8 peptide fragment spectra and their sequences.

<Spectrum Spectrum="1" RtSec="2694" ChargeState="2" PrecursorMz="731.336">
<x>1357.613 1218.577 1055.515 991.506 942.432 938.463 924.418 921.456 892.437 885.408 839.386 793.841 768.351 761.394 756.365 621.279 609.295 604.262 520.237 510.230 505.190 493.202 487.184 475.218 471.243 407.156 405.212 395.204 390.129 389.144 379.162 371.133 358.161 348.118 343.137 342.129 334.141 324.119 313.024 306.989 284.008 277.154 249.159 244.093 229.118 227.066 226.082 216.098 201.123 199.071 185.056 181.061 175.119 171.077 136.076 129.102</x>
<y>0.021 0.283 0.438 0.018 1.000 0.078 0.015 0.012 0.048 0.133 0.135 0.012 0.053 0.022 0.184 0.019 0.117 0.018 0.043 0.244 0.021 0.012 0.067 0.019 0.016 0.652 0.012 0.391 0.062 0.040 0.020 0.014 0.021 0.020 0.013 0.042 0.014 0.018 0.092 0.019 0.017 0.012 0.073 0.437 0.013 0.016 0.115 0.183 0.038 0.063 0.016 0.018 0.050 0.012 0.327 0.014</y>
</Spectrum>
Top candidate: NEYIGEFVN[+0.9840]GYR
Confidence: 99%
Monoisotopic mass: 1460.6572 Da | Explained intensity: 83% | Backbone bonds with an ion: 9 of 11 | Measured neutral mass: 1460.657 Da
Peak identities:
y1: 175.119
y3: 395.204
y4: 510.230
y5: 609.295
y6: 756.365
y7: 885.408
y8: 942.432
y9: 1055.515
y10: 1218.577
b2: 244.093
b3: 407.156
b4: 520.237
y4-NH3: 493.202
y8-H2O: 924.418
b2-H2O: 226.082
b2-NH3: 227.066
b3-H2O: 389.144
b3-NH3: 390.129
a2: 216.098
a3: 379.162
int YI-CO: 249.159
int YI: 277.154
int GEF: 334.141
immonium Y: 136.076

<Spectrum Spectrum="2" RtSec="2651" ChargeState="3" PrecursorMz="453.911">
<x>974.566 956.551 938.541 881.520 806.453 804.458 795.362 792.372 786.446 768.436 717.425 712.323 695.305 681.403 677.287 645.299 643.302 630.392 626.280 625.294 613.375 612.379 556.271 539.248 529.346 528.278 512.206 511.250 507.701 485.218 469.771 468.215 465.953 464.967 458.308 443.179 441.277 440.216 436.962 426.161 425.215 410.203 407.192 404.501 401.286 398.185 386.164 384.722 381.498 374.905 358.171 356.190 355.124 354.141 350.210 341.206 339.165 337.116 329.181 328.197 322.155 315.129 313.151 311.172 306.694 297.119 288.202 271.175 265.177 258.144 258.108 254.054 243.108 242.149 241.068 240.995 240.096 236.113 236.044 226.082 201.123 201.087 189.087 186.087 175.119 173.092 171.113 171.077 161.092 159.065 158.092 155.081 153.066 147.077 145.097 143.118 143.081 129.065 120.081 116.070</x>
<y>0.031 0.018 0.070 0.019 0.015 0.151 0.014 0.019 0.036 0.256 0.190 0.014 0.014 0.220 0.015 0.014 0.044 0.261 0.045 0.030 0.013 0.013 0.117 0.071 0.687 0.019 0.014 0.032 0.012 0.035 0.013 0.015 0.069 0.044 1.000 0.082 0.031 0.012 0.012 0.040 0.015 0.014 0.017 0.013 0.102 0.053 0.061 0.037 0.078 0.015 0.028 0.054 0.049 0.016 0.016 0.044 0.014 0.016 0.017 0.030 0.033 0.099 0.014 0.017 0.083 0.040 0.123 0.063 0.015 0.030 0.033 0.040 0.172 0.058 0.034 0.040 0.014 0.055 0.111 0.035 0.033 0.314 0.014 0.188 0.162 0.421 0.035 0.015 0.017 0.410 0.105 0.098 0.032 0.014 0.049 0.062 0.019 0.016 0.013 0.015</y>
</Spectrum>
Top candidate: AENAGLSSTAGLLR
Confidence: 99%
Monoisotopic mass: 1358.7154 Da | Explained intensity: 67% | Backbone bonds with an ion: 11 of 13 | Measured neutral mass: 1358.711 Da
Peak identities:
y1: 175.119
y2: 288.202
y3: 401.286
y4: 458.308
y5: 529.346
y5++: 265.177
y6: 630.392
y7: 717.425
y8: 804.458
y10: 974.566
b2: 201.087
b3: 315.129
b4: 386.164
b6: 556.271
b7: 643.302
y1-NH3: 158.092
y2-NH3: 271.175
y4-NH3: 441.277
y6-H2O: 612.379
y6-H2O++: 306.694
y7-H2O++: 350.210
y8-H2O: 786.446
y10-H2O: 956.551
b3-H2O: 297.119
b5-NH3: 426.161
b6-NH3: 539.248
b7-H2O: 625.294
b7-NH3: 626.280
b8-H2O: 712.323
a2: 173.092
a4: 358.171
a6: 528.278
int AG: 129.065
int GL-CO: 143.118
int ST-CO: 161.092
int ST-H2O: 171.077
int GL: 171.113
int NA: 186.087
int ST: 189.087
int LS: 201.123
int AGL: 242.149
int NAG: 243.108
int GLS: 258.144
int AGLS: 329.181
int NAGL: 356.190

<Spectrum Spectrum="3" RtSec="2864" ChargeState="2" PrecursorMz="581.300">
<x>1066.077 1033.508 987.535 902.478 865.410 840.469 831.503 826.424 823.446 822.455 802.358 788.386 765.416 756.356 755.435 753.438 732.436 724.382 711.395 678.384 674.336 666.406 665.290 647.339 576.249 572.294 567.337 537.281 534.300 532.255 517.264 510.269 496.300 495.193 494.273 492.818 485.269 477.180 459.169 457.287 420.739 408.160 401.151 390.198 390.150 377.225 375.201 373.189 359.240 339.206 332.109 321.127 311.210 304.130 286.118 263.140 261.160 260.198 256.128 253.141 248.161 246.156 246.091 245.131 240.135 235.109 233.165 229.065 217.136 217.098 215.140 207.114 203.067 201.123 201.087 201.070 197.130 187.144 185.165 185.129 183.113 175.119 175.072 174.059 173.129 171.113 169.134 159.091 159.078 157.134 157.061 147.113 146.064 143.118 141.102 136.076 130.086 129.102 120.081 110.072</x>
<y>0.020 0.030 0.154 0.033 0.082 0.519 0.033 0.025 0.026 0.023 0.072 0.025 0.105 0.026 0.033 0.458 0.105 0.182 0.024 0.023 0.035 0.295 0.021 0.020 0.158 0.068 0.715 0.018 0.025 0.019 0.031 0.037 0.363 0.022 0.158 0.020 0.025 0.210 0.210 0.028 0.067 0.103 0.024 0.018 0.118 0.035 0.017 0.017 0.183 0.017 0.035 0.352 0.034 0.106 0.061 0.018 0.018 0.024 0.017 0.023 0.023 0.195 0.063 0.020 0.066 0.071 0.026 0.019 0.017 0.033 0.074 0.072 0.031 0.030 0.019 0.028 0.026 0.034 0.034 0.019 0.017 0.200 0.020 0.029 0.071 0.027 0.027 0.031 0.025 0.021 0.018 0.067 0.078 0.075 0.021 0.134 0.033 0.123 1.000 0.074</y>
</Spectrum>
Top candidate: [+43.0058]-MFSSVAHLAR
Confidence: 90%
Monoisotopic mass: 1160.5761 Da | Explained intensity: 56% | Backbone bonds with an ion: 9 of 9 | Measured neutral mass: 1160.585 Da
Peak identities:
y1: 175.119
y2: 246.156
y3: 359.240
y4: 496.300
y5: 567.337
y6: 666.406
y7: 753.438
y7++: 377.225
y8: 840.469
y8++: 420.739
y9: 987.535
y9++: 494.273
y8-H2O: 822.455
y8-NH3: 823.446
y9-H2O++: 485.269
precursor-H2O++: 572.294
int VA-CO: 143.118
int SS-H2O: 157.061
int LA-CO: 157.134
int VA: 171.113
int SS: 175.072
int LA: 185.129
int FS-CO: 207.114
int FS-H2O: 217.098
int FS: 235.109
immonium H: 110.072
immonium F: 120.081

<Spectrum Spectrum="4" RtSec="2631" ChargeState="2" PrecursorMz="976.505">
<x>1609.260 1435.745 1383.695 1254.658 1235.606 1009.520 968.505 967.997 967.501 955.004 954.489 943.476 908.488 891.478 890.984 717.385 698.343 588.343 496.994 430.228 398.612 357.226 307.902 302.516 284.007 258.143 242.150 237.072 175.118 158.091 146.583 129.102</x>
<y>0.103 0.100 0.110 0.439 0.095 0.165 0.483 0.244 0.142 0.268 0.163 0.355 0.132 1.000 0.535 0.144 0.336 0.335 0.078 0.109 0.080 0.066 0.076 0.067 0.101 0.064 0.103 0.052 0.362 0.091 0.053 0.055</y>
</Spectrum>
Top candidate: [+42.0106]-ELQREPLTPEEVQSVR
Confidence: 99%
Monoisotopic mass: 1951.0011 Da | Explained intensity: 78% | Backbone bonds with an ion: 8 of 15 | Measured neutral mass: 1950.995 Da
Peak identities:
y1: 175.118
y5: 588.343
y6: 717.385
y8: 943.476
y11: 1254.658
y12: 1383.695
y15++: 890.984
b5: 698.343
b7: 908.488
b8: 1009.520
b10: 1235.606
y1-NH3: 158.091
precursor-H2O++: 967.501
precursor-NH3++: 967.997
int LQ: 242.150
y15++ isotope: 891.478
precursor-NH3++ isotope: 968.505

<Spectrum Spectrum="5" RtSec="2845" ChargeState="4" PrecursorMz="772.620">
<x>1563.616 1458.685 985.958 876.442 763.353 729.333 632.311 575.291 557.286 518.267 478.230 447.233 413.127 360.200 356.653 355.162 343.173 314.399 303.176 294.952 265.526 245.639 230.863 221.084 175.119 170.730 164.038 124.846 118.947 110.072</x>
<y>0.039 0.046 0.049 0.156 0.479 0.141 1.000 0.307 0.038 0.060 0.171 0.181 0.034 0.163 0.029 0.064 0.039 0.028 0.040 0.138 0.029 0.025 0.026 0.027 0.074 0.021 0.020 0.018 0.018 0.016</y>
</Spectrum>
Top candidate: GAPPPGEPGLSHSGSEQPEQTGLLMGGASGGAR at M+1
Confidence: 85%
Next best: something unlisted [15%]
Monoisotopic mass: 3085.4523 Da | Explained intensity: 84% | Backbone bonds with an ion: 10 of 32 | Measured neutral mass: 3086.451 Da (M+1 peak)
Peak identities:
y1: 175.119
y3: 303.176
y4: 360.200
y5: 447.233
y6: 518.267
y7: 575.291
y8: 632.311
y9: 763.353
y10: 876.442
b16++: 729.333
y4-NH3: 343.173
y7-H2O: 557.286
int EQP: 355.162
int PPPGE: 478.230
immonium H: 110.072

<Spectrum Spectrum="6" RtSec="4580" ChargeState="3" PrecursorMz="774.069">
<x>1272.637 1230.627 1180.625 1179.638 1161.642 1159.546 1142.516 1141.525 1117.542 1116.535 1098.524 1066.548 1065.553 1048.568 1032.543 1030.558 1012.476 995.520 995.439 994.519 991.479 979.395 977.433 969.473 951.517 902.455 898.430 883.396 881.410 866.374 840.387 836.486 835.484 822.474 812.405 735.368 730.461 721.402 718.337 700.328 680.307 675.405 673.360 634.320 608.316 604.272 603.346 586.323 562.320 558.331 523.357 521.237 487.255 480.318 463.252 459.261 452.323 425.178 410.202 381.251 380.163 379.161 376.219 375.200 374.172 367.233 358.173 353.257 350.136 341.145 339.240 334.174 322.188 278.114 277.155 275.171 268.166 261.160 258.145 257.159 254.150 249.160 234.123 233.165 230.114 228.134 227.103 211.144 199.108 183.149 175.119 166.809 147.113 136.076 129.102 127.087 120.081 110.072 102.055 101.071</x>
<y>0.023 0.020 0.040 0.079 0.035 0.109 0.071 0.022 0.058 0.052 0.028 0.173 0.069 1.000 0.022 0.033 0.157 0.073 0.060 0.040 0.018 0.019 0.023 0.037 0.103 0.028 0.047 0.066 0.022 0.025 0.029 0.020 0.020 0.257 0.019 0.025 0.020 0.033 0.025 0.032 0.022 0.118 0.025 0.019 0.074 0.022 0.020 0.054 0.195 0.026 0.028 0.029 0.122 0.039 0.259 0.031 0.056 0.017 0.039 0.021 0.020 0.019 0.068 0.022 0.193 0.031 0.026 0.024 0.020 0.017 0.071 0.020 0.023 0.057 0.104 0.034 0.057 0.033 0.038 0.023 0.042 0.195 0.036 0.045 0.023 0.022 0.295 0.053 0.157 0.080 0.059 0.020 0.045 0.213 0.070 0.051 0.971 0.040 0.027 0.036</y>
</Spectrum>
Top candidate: [+43.0058]-LYGEKTYNFLPEFLVSTQK
Confidence: 98%
Monoisotopic mass: 2319.1787 Da | Explained intensity: 69% | Backbone bonds with an ion: 14 of 18 | Measured neutral mass: 2319.185 Da
Peak identities:
y1: 147.113
y2: 275.171
y3: 376.219
y4: 463.252
y5: 562.320
y6: 675.405
y7: 822.474
y8: 951.517
y9: 1048.568
y10: 1161.642
b5: 634.320
b6: 735.368
b7: 898.430
b8: 1012.476
b9: 1159.546
b10: 1272.637
y2-H2O: 257.159
y2-NH3: 258.145
y9-H2O: 1030.558
b6-NH3: 718.337
b7-NH3: 881.410
b9-H2O: 1141.525
b9-NH3: 1142.516
a1: 129.102
int LP-CO: 183.149
int PE-CO: 199.108
int LP: 211.144
int PE: 227.103
int TQ: 230.114
int FL-CO: 233.165
int FL: 261.160
int YN: 278.114
int YGE: 350.136
int PEF: 374.172
int NFL: 375.200
int TYN: 379.161
int FLPE: 487.255
int PEFLV: 586.323
int PEFLVS: 673.360
immonium Q: 101.071
immonium E: 102.055
immonium F: 120.081
immonium Y: 136.076

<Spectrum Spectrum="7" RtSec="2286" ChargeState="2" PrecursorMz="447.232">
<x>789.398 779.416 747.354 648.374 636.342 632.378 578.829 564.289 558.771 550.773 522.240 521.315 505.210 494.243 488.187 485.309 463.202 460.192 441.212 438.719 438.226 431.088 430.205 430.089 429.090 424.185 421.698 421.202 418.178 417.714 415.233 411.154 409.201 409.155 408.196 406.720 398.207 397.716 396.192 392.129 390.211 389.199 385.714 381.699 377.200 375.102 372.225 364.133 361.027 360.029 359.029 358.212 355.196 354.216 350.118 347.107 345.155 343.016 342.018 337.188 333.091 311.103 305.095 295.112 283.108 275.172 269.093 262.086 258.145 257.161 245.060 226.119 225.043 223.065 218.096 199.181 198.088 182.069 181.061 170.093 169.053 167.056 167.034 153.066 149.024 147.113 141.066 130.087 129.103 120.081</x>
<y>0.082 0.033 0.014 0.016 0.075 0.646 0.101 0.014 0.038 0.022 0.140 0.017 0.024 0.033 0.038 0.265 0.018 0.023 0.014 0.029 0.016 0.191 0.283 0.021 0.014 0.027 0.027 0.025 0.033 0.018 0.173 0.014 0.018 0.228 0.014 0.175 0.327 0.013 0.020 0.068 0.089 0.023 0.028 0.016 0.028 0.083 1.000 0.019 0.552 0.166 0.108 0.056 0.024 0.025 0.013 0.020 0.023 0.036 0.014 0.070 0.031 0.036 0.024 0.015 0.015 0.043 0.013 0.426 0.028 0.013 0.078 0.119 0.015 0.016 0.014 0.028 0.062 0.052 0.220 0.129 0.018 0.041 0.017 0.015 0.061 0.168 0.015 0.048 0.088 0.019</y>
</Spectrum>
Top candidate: NM[+15.9949]FLPQK
Confidence: 99%
Monoisotopic mass: 892.4477 Da | Explained intensity: 53% | Backbone bonds with an ion: 6 of 6 | Measured neutral mass: 892.449 Da
Peak identities:
y1: 147.113
y2: 275.172
y3: 372.225
y4: 485.309
y5: 632.378
y6: 779.416
y6++: 390.211
b2: 262.086
b3: 409.155
b4: 522.240
b6: 747.354
y1-H2O: 129.103
y1-NH3: 130.087
y2-H2O: 257.161
y2-NH3: 258.145
y3-H2O: 354.216
y3-NH3: 355.196
y6-CH4SO++: 358.212
y6-NH3++: 381.699
b2-CH4SO: 198.088
b2-NH3: 245.060
b3-CH4SO: 345.155
b3-NH3: 392.129
b4-NH3: 505.210
a4: 494.243
precursor-CH4SO++: 415.233
precursor-H2O++: 438.226
precursor-NH3++: 438.719
int PQ: 226.119
int M[+15.9949]F: 295.112
int M[+15.9949]FL: 408.196
immonium F: 120.081

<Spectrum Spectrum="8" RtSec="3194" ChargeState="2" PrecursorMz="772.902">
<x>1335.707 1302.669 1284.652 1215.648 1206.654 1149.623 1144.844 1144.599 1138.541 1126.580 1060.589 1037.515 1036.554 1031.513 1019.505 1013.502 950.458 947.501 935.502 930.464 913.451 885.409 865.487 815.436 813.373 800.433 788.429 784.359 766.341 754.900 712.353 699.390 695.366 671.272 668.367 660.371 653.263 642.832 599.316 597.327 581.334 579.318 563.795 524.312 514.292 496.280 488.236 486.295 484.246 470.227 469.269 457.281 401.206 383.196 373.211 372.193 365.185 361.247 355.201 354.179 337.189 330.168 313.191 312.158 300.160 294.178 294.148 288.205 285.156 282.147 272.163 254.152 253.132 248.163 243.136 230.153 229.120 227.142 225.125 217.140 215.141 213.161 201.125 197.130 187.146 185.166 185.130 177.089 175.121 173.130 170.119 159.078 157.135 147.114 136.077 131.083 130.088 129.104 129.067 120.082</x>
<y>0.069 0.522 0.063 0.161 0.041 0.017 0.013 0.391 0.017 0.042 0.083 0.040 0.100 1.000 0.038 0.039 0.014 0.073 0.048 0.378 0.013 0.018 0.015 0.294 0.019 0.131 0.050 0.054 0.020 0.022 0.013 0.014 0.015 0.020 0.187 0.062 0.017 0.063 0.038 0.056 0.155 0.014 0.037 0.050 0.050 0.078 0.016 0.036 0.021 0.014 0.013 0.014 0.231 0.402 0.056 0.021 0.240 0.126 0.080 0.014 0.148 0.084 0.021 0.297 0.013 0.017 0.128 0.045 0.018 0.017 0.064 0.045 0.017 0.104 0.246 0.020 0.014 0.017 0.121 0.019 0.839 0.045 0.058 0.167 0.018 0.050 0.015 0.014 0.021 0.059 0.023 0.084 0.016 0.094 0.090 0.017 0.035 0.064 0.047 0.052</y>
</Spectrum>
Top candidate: EISALTDFSGYLTK
Confidence: 99%
Monoisotopic mass: 1543.7770 Da | Explained intensity: 73% | Backbone bonds with an ion: 12 of 13 | Measured neutral mass: 1543.789 Da
Peak identities:
y1: 147.114
y2: 248.163
y3: 361.247
y4: 524.312
y5: 581.334
y6: 668.367
y7: 815.436
y8: 930.464
y9: 1031.513
y10: 1144.599
y12: 1302.669
b2: 243.136
b3: 330.168
b4: 401.206
b5: 514.292
y1-H2O: 129.104
y1-NH3: 130.088
y2-H2O: 230.153
y9-H2O: 1013.502
y10-H2O: 1126.580
y10-H2O++: 563.795
y11-H2O++: 599.316
y12-H2O: 1284.652
y12-H2O++: 642.832
b2-H2O: 225.125
b3-H2O: 312.158
b4-H2O: 383.196
b5-H2O: 496.280
b6-H2O: 597.327
b7-H2O: 712.353
a2: 215.141
a4: 373.211
a5: 486.295
int SA-CO: 131.083
int AL-CO: 157.135
int SA: 159.078
int IS-CO: 173.130
int AL: 185.130
int IS: 201.125
int ISA-H2O: 254.152
int ISA: 272.163
immonium F: 120.082
immonium Y: 136.077

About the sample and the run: Sample from Homo sapiens. Protease used: trypsin. For these spectra the fragmentation method was HCD.